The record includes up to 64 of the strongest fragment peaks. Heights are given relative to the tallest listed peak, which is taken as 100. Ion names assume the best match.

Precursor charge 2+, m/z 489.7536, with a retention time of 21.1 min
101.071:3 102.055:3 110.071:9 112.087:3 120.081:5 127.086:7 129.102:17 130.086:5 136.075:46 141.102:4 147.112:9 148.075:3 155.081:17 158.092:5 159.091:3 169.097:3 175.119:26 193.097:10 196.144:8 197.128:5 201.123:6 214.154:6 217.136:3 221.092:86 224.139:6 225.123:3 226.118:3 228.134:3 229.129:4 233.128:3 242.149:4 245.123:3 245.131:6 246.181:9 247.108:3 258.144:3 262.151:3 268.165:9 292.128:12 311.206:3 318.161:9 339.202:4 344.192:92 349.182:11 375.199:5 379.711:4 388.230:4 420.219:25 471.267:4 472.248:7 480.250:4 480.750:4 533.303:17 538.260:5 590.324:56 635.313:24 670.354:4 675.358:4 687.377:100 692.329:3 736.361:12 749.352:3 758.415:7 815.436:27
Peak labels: 687.38 = y7 | 344.19 = y7^2 | 221.09 = b2 | 590.32 = y6 | 136.08 = imm Y | 815.44 = y9 | 175.12 = y1 | 420.22 = y4 | 533.30 = y5 | 155.08 = internal-PG | 292.13 = b3 | 349.18 = y3 | 193.10 = a2 | 268.17 = internal-PGL | 758.42 = y8 | 127.09 = internal-PG-CO | 158.09 = y1-NH3 | 339.20 = internal-APGL | 379.71 = y8^2 | 670.35 = y7-NH3 | 480.75 = p-H2O^2 | 242.15 = internal-GLA | 141.10 = internal-AP-CO | 262.15 = y2 | 169.10 = internal-AP | 226.12 = internal-GAP | 245.12 = y2-NH3 | 112.09 = imm R-NH3
Potential peptides:
* YGAPGLASSR (prob. 99%)
Mods: none | Molecular formula: C42H67N13O14 | Monoisotopic mass: 977.4930 Da | Precursor error: -0.4 ppm | Intensity explained: 74% | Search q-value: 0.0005 | Precursor neutral mass: 977.493 Da

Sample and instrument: Enzyme: trypsin. Acquisition was done on Q Exactive HF-X.